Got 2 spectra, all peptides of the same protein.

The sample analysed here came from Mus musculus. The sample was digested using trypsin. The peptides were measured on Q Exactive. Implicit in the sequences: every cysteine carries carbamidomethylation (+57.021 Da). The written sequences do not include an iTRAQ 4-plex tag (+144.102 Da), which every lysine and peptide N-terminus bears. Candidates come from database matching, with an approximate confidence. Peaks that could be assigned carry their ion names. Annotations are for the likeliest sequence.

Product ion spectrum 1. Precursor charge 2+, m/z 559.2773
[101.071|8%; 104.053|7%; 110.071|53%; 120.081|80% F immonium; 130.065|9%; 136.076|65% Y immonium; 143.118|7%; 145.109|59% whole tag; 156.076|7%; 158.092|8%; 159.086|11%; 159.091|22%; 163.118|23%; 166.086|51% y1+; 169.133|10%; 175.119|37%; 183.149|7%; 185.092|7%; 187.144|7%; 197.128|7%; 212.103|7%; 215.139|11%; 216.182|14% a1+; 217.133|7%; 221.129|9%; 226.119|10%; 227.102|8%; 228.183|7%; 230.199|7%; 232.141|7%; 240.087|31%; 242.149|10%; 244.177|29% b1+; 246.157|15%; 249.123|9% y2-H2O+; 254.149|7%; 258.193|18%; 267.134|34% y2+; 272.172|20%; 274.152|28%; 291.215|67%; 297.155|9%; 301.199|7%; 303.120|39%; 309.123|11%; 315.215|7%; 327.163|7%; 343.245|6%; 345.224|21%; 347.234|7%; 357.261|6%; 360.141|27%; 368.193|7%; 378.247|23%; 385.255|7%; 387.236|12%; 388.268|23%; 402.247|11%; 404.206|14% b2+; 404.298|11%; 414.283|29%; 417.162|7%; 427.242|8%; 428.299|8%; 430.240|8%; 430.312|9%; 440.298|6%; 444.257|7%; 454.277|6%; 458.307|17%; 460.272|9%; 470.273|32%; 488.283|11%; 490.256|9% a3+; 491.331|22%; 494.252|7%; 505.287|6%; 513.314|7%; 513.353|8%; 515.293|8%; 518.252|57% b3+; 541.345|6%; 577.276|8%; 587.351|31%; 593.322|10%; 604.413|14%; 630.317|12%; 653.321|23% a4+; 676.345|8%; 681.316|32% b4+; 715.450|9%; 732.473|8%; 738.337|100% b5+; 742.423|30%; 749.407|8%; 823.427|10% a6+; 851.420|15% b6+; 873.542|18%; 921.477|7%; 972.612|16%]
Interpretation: VCNYGLTF
Certainty: 99%

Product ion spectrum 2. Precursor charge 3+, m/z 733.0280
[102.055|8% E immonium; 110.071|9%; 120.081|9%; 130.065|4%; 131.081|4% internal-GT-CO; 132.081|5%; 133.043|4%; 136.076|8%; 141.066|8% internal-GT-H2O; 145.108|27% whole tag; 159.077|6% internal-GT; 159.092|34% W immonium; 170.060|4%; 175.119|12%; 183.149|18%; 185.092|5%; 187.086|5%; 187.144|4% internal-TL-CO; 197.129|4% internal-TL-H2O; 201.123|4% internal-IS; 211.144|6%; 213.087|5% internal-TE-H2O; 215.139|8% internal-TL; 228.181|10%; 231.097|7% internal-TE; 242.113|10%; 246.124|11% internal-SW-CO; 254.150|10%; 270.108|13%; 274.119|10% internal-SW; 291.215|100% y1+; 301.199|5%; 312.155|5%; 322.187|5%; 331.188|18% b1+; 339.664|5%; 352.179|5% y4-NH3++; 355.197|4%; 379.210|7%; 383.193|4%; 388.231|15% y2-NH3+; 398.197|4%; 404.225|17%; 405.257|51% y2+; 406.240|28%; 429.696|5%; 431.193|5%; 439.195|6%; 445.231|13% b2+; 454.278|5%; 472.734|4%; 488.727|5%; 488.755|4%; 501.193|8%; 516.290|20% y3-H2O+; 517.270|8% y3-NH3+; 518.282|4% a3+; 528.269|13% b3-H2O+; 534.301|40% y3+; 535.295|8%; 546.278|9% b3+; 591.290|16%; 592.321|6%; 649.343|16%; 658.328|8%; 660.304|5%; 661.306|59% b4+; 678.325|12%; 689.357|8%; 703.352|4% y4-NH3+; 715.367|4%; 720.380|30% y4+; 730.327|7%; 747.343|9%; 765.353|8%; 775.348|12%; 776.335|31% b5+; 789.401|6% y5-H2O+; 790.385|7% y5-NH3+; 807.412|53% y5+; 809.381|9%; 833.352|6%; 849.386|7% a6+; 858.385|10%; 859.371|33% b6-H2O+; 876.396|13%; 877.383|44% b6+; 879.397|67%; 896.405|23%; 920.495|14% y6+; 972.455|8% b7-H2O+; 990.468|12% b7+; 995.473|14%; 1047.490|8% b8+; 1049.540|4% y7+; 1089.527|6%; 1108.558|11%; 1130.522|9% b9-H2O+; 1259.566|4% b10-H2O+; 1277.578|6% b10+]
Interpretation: WNTDN[+0.9840]TLGTEISWENK
Certainty: 98%

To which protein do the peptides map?
Non-selective voltage-gated ion channel VDAC3 (Vdac3, Q60931).

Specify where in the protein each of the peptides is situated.
VCNYGLTF (64-71), WNTDNTLGTEISWENK (75-90).

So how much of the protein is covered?
24 out of 283 residues (8%).